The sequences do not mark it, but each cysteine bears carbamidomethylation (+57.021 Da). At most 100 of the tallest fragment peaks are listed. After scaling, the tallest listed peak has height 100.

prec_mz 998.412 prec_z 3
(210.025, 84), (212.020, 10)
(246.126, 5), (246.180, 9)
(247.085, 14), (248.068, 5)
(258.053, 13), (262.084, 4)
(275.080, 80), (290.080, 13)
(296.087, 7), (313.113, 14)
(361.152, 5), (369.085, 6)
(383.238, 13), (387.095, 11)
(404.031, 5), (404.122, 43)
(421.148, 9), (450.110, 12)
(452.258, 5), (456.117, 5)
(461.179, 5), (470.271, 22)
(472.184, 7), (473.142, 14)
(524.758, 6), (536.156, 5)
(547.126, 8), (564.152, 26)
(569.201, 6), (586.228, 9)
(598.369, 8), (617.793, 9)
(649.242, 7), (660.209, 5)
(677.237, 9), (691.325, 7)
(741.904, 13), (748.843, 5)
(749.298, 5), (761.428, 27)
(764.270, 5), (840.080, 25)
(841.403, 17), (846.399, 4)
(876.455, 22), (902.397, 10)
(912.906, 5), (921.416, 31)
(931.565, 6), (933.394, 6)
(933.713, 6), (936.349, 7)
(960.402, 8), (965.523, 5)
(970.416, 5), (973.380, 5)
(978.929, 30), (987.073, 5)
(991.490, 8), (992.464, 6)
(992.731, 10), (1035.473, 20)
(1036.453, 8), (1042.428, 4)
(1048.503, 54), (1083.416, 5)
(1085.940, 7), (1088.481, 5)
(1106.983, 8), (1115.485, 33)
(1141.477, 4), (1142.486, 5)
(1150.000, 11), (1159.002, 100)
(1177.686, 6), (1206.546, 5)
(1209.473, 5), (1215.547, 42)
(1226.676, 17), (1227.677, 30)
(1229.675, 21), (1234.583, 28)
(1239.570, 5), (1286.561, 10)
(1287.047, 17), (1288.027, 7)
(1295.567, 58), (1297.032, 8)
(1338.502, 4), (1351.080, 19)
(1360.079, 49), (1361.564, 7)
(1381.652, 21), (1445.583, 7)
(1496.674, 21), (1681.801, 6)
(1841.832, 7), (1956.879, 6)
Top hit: NCECLSCIDCGKDFWGDDYKSHVK
Conf.: confident
Close rivals: -
PTMs: only the fixed ones | Monoisotopic mass: 2992.2248 Da | Share of listed intensity explained: 70% | Bonds covered: 21 of 23 | Protein match: Cell growth-regulating nucleolar protein (Lyar, Q08288) | Precursor neutral mass: 2992.214 Da | Order not fixed by the main ion series: G11-K12, V23-K24
Peak labels: y2 = 246.180, a2 = 247.085, int(SC) = 248.068, b2-NH3 = 258.053, int(CE-CO) = 262.084, b2 = 275.080, int(CE) = 290.080, int(CLS) = 361.152, y3 = 383.238, b3-NH3 = 387.095, b3 = 404.122, int(CEC) = 450.110, y4-H2O = 452.258, int(DCGK) = 461.179, y4 = 470.271, y9^2 = 524.758, a4 = 536.156, b4-NH3 = 547.126, b4 = 564.152, y5 = 598.369, y10^2 = 617.793, a5 = 649.242, b5-NH3 = 660.209, b5 = 677.237, y11^2 = 691.325, y12^2 = 748.843, y6 = 761.428, b6 = 764.270, y14^2 = 841.403, y7 = 876.455, y15-NH3^2 = 912.906, y15^2 = 921.416, y23^3 = 960.402, y16-NH3^2 = 970.416, b15^2 = 973.380, y16^2 = 978.929, y8 = 991.490, p-NH3^3 = 992.731, y17^2 = 1035.473, y9 = 1048.503, y18-NH3^2 = 1106.983, y18^2 = 1115.485, y19-H2O^2 = 1150.000, y19^2 = 1159.002, y20-H2O^2 = 1206.546, y20^2 = 1215.547, y10 = 1234.583, y21-H2O^2 = 1286.561, y21-NH3^2 = 1287.047, y21^2 = 1295.567, y22-H2O^2 = 1351.080, y22^2 = 1360.079, y11 = 1381.652, y12 = 1496.674, y14 = 1681.801, y15 = 1841.832

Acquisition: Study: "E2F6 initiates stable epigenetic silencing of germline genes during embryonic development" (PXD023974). Taxon: Mus musculus. Recorded for this sample: strain: E14TG2a embryonic stem cells; material: nuclear extract; genotype: 3xHA-E2F6 expressing; treatment: anti-HA immunoprecipitation. Instrument: Q Exactive Plus.